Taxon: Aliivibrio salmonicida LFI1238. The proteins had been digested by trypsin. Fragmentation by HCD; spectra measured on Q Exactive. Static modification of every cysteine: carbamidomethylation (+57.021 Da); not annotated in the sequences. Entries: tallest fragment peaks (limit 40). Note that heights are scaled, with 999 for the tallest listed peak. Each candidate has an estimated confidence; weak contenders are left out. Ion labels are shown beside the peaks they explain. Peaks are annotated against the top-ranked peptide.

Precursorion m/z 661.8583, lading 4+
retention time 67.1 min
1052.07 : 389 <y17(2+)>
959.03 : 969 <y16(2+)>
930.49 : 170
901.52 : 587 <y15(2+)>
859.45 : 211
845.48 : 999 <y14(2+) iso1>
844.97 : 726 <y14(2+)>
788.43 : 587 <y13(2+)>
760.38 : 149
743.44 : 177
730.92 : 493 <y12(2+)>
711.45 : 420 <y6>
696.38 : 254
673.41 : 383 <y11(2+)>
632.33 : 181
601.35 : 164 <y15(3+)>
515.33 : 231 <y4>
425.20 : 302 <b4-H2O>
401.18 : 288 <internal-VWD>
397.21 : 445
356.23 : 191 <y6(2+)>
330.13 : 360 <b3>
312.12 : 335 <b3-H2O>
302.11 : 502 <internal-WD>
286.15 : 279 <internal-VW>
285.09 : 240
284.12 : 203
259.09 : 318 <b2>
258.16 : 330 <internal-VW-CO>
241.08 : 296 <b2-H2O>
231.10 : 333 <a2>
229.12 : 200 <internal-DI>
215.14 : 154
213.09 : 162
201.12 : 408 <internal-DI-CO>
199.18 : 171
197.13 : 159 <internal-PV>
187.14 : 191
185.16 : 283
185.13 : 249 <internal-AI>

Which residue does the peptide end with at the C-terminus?
Residue: arginine (R).

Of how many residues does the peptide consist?
Peptide length = 22 residues.

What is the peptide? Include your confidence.
- EEAIVWDILDDVIREHPVLLNR	secure